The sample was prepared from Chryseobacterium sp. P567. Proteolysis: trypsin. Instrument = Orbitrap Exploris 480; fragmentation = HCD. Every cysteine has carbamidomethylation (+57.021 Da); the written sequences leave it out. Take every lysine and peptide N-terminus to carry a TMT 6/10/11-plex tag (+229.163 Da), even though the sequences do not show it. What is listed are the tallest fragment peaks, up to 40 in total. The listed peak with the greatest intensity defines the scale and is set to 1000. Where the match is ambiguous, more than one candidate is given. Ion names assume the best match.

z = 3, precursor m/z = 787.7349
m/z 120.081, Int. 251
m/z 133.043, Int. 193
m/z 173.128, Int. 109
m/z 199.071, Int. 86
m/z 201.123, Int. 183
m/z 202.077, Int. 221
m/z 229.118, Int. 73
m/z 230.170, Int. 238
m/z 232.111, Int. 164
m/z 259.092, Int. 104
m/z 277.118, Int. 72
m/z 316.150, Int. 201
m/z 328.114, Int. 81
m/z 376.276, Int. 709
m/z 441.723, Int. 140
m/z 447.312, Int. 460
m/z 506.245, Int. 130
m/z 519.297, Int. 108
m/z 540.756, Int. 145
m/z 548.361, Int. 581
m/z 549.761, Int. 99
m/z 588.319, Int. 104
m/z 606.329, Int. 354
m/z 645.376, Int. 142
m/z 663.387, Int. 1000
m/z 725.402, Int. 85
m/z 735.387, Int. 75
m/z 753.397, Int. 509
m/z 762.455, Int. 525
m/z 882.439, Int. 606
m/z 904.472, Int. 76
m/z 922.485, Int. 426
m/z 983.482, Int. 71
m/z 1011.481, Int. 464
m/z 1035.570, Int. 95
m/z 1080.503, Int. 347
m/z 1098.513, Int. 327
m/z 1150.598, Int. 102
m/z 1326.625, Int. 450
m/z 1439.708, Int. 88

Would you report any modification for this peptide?
No reportable modification.

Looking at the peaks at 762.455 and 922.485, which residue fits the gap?
Observed difference: 160.030. Matching residue: cysteine (C) with carbamidomethylation. Residue mass: 160.031.

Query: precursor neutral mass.
Using (m/z − 1.00728) × 3, the mass is 2360.183 Da.

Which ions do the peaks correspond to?
120.08 [immonium F]; 133.04 [immonium C(cam)]; 173.13 [internal-SL-CO]; 201.12 [internal-SL]; 229.12 [internal-LD]; 230.17 [intact tag]; 259.09 [internal-EE]; 277.12 [internal-FE]; 316.15 [internal-SLD]; 376.28 [y1]; 447.31 [y2]; 519.30 [b3]; 548.36 [y3]; 588.32 [b4-H2O]; 606.33 [b4]; 645.38 [y4-H2O]; 663.39 [y4]; 725.40 [a5]; 735.39 [b5-H2O]; 753.40 [b5]; 762.46 [y5]; 882.44 [b6]; 904.47 [y6-H2O]; 922.49 [y6]; 983.48 [a7]; 1011.48 [b7]; 1035.57 [y7]; 1080.50 [b8-H2O]; 1098.51 [b8]; 1150.60 [y8]; 1326.63 [b10]; 1439.71 [b11]

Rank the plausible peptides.
- TSTSFEESLDLCVDTAK, very high, 99%

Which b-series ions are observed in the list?
b3, b4, b5, b6, b7, b8, b10 and b11.

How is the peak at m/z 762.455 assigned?
For m/z 762.455, the assignment is y5: the last 5 residues (VDTAK), charge 1+.